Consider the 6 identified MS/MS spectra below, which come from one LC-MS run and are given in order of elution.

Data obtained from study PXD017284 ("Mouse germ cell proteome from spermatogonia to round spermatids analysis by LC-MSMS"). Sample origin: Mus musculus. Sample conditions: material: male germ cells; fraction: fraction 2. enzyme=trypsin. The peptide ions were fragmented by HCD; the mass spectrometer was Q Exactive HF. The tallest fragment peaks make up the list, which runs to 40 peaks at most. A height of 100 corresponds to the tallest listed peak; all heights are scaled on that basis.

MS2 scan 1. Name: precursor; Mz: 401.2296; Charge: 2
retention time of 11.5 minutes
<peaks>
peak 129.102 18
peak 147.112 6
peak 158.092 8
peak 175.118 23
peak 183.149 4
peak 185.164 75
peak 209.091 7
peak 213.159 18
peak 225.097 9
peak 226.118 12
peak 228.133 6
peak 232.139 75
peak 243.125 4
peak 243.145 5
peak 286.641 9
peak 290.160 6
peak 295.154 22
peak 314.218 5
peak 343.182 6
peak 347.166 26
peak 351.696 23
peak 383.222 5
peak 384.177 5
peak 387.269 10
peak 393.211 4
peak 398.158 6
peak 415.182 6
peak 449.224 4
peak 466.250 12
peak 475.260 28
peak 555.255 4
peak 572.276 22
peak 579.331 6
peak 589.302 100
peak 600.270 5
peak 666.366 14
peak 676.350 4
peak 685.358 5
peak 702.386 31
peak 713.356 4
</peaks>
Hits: {"VLNKDGR": "very strong"}
Source protein: Ribosomal oxygenase 2 (Riox2, Q8CD15) | Protein positions: 112-118 | Neutral mass: 800.445 Da | Order taken from the database: none
Fragment annotation: 158.092 y1-NH3; 175.118 y1; 185.164 a2; 213.159 b2; 228.133 LN internal; 232.139 y2; 243.145 NK internal; 286.641 y5-NH3²⁺; 295.154 y5²⁺; 343.182 y6-NH3²⁺; 347.166 y3; 351.696 y6²⁺; 475.260 y4; 572.276 y5-NH3; 589.302 y5; 685.358 y6-NH3; 702.386 y6

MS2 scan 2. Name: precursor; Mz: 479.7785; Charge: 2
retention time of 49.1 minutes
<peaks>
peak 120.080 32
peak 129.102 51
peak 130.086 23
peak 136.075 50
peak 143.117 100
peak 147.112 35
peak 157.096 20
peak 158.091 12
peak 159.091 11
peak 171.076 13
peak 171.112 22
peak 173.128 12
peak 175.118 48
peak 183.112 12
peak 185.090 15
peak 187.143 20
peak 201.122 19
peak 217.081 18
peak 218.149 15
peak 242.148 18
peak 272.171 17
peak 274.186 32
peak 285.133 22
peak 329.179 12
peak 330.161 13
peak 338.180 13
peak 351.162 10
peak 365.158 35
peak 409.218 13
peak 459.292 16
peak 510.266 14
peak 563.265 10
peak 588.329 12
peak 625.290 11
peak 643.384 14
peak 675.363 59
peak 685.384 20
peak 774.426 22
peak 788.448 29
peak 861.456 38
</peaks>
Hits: {"GIISELQAK": "very strong"}
Source protein: Folliculin (Flcn, Q8QZS3) | Protein positions: 195-203 | Neutral mass: 957.542 Da | Order taken from the database: G1-I2, L6-Q7
Fragment annotation: 129.102 y1-H2O; 130.086 y1-NH3; 143.117 a2; 147.112 y1; 171.112 b2; 201.122 y2-NH3; 218.149 y2; 329.179 y3-NH3; 330.161 ISE internal; 459.292 y4; 588.329 y5; 675.363 y6; 788.448 y7

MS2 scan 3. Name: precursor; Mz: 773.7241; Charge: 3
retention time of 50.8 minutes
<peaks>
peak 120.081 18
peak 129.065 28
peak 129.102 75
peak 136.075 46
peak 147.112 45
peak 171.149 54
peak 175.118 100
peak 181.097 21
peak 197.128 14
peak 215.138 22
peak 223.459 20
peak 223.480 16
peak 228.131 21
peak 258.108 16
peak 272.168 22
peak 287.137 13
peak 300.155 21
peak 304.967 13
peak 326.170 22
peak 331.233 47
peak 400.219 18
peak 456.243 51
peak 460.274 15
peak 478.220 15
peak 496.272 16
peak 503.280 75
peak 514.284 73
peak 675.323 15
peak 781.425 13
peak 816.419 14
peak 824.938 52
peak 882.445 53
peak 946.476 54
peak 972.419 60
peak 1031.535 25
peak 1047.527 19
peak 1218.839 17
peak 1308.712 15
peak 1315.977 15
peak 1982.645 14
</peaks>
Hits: {"GAEGLQDSPRPPAPLQLNSSER": "strong"}
Neutral mass: 2318.150 Da | Order taken from the database: G1-A2, G4-L5, P9-N18, S19-E21
Fragment annotation: 129.065 b2; 175.118 y1; 258.108 b3; 287.137 y2-NH3; 300.155 EGL internal; 478.220 y4; 781.425 y14²⁺; 816.419 y15-NH3²⁺; 824.938 y15²⁺; 882.445 y16²⁺; 946.476 y17²⁺; 1031.535 y19²⁺

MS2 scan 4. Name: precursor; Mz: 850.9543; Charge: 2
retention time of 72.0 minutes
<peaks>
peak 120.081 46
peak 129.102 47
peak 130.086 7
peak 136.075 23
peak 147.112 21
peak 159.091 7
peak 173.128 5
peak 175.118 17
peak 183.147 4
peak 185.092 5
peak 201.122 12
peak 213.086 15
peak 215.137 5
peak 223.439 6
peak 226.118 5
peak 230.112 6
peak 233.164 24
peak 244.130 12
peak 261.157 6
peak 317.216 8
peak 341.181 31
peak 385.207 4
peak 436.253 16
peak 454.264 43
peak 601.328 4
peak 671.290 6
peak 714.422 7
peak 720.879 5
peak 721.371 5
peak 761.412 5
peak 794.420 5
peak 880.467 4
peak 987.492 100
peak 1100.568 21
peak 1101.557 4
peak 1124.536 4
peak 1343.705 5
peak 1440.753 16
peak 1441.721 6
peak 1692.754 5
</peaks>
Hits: {"LFPDKLPESLEDGLK": "very strong"}
Source protein: Transcription factor 7 (Tcf7, Q00417) | Protein positions: 95-109 | Neutral mass: 1699.894 Da | Order taken from the database: D4-K5, P7-E8, S9-D12
Fragment annotation: 120.081 imm F; 129.102 y1-H2O; 130.086 y1-NH3; 147.112 y1; 173.128 SL-CO internal; 185.092 PD-CO internal; 201.122 SL internal; 213.086 PD internal; 233.164 a2; 244.130 DK internal; 261.157 b2; 317.216 y3; 341.181 PDK internal; 454.264 PDKL internal; 601.328 b5; 671.290 PESLED internal; 714.422 b6; 720.879 y13²⁺; 721.371 b13²⁺; 761.412 y7; 794.420 y14²⁺; 987.492 y9; 1100.568 y10; 1343.705 y12; 1440.753 y13; 1441.721 b13

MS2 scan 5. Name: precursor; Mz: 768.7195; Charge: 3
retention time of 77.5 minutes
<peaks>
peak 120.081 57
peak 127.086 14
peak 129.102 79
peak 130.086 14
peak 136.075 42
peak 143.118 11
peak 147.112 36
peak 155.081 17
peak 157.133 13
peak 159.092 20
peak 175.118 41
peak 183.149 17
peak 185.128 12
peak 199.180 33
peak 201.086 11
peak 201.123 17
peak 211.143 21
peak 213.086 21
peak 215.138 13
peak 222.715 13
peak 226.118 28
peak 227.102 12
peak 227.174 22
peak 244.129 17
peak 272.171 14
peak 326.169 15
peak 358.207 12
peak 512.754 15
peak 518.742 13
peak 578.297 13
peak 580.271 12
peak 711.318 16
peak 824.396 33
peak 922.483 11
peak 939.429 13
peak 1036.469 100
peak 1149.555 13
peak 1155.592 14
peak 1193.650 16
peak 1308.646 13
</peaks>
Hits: {"KVDLSHSSSTLLPDLMEFER": "strong"}
Source protein: Stimulated by retinoic acid gene 8 protein (Stra8, P70278) | Protein positions: 195-214 | Neutral mass: 2303.137 Da | Order taken from the database: K1-L11, F18-E19
Fragment annotation: 120.081 imm F; 175.118 y1; 199.180 LL-CO internal; 201.123 LS internal; 211.143 b2-NH3; 213.086 PD internal; 215.138 TL internal; 226.118 y3²⁺; 227.174 LL internal; 326.169 b3-NH3; 512.754 b10-H2O²⁺; 518.742 y8²⁺; 578.297 b11²⁺; 580.271 y4; 711.318 y5; 824.396 y6; 939.429 y7; 1036.469 y8; 1149.555 y9; 1155.592 b11

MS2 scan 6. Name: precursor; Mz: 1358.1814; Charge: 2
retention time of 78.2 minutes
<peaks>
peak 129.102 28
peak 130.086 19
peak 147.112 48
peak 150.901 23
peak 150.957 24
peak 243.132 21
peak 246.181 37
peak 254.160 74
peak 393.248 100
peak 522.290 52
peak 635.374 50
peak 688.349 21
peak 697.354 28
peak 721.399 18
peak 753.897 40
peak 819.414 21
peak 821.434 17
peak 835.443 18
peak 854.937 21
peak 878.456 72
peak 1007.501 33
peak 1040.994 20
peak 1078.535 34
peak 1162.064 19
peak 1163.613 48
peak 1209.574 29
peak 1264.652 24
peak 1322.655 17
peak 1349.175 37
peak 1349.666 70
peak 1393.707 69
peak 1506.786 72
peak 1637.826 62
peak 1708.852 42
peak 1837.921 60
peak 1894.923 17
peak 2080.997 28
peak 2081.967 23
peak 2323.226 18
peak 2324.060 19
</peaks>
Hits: {"RPPPSSVNTGGITEIMAEGGELEFVK": "very strong"}
Source protein: RNA N(6)-adenosine-methyltransferase METTL16 (Mettl16, Q9CQG2) | Protein positions: 204-229 | Neutral mass: 2714.348 Da | Order taken from the database: R1-P2, P3-V7, T9-I12, G20-E21
Fragment annotation: 129.102 y1-H2O; 130.086 y1-NH3; 147.112 y1; 243.132 EI internal; 246.181 y2; 254.160 b2; 393.248 y3; 522.290 y4; 635.374 y5; 688.349 b14-H2O²⁺; 697.354 b14²⁺; 721.399 b7; 753.897 b15²⁺; 819.414 b16²⁺; 821.434 y7; 835.443 b8; 854.937 b17²⁺; 878.456 y8; 1007.501 y9; 1040.994 b21²⁺; 1078.535 y10; 1162.064 b23²⁺; 1163.613 b12; 1209.574 y11; 1264.652 b13; 1322.655 y12; 1349.175 parent-H2O²⁺; 1349.666 parent-NH3²⁺; 1393.707 b14; 1506.786 b15; 1637.826 b16; 1708.852 b17; 1837.921 b18; 1894.923 b19; 2080.997 b21